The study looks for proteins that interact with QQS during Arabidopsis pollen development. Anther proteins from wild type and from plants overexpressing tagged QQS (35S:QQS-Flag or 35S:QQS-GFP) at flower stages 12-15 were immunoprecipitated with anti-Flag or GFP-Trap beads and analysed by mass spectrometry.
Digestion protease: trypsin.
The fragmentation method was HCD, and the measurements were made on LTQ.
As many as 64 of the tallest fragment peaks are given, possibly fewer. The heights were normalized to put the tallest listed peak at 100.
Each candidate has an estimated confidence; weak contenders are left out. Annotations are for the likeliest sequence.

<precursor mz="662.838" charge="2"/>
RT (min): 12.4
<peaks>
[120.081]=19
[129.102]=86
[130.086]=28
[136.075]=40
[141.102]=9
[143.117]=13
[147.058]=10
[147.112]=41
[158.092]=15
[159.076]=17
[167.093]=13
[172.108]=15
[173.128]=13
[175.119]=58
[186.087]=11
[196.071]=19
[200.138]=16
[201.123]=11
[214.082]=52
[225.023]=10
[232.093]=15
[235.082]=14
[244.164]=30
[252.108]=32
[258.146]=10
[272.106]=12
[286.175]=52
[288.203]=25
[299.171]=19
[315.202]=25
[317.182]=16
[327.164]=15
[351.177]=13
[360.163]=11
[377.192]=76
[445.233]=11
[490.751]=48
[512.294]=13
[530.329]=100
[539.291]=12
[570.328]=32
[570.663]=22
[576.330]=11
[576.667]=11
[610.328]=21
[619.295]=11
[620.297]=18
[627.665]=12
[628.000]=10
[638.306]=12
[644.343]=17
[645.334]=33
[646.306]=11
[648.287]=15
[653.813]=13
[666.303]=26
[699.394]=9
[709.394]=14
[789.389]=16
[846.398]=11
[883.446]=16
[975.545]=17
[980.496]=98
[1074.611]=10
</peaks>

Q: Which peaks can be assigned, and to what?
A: 147.112 -> y1 +K, 315.202 -> y3 +PA, 539.291 -> y5 +SH, 610.328 -> y6 +A, 709.394 -> y7 +V, 883.446 -> y8 +C(pam), 980.496 -> y9 +P, 490.751 -> y9++, 232.093 -> b3 +GSS, 129.102 -> y1-H2O, 130.086 -> y1-NH3, 200.138 -> y2-H2O, 201.123 -> y2-NH3, 214.082 -> b3-H2O, 327.164 -> b4-H2O, 258.146 -> internal-VAS, 666.303 -> internal-PC(pam)VASH

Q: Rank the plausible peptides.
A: GSSLPC(pam)VASHPAK (confidence 90%)